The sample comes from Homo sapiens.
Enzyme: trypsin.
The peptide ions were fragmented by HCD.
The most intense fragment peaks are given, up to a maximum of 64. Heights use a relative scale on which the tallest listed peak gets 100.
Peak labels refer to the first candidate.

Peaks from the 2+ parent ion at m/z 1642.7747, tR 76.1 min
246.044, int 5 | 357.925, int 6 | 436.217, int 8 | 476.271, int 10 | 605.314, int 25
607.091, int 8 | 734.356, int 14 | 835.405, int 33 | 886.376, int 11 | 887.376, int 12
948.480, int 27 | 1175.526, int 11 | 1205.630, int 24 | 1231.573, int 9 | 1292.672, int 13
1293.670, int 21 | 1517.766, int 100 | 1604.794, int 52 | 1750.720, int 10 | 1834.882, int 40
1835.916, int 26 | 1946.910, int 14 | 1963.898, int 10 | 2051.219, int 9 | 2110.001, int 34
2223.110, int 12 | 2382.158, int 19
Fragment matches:
476.271 y4
605.314 y5
734.356 y6
835.405 y7
948.480 y8
1205.630 y11
1292.672 y12
1517.766 y14
1604.794 y15
1834.882 y17
2110.001 y19
2223.110 y20
1175.526 b12
886.376 b9-H2O
1750.720 b17-NH3
887.376 b9-H2O M+1
Top hit: ELAGTMDGEGTLFQTESPQSGSILTEETEVK
Certainty: probable
Could also be: none
Calculated mass: 3283.5290 Da | Error: +1.8 ppm | Intensity explained: 76% | Species: Homo sapiens | Neutral mass: 3283.535 Da